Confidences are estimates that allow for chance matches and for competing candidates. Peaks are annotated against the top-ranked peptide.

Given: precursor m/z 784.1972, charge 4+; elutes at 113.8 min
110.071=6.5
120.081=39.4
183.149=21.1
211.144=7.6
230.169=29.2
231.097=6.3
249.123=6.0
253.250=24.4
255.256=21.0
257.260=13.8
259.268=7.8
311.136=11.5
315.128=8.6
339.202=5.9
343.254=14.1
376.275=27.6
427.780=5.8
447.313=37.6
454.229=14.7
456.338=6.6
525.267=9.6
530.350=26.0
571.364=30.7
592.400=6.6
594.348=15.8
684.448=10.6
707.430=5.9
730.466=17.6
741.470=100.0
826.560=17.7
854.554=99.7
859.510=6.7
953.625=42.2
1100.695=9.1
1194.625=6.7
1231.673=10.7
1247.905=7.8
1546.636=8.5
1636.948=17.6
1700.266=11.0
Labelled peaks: 120.081 = immonium F; 183.149 = int. PI-CO; 211.144 = int. PI; 230.169 = intact tag; 231.097 = int. TE; 249.123 = int. FT; 315.128 = int. QDA; 339.202 = int. PIQ; 343.254 = b1; 376.275 = y1; 447.313 = y2; 454.229 = int. PIQD; 456.338 = b2; 525.267 = int. PIQDA; 530.350 = y3-CH4SO; 571.364 = b3; 594.348 = y3; 684.448 = b4; 707.430 = y4; 730.466 = y5-CH4SO; 741.470 = b5; 826.560 = a6; 854.554 = b6; 859.510 = y6-CH4SO; 953.625 = b7; 1100.695 = b8; 1194.625 = y9; 1231.673 = y10-CH4SO; 1636.948 = b13-H2O
Candidate peptides:
1. [TMT6plex]-LIDLGLVFTPIQDAITEAAESLM[Oxidation]AK[TMT6plex] [99%]
Modifications: a TMT 6/10/11-plex tag on the N-terminus, oxidation on M23 and a TMT 6/10/11-plex tag on K25 | Molecular formula: C136[13C]8H239N29[15N]2O43S | Share of listed intensity explained: 84% | Bonds covered: 13 of 24 | Species: Pisum sativum | Observed mass: 3132.760 Da

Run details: The sample comes from Lathyrus oleraceus subsp. oleraceus. Recorded for this sample: material: seed protein isolate. Digestion: trypsin. Note that the instrument was Q Exactive.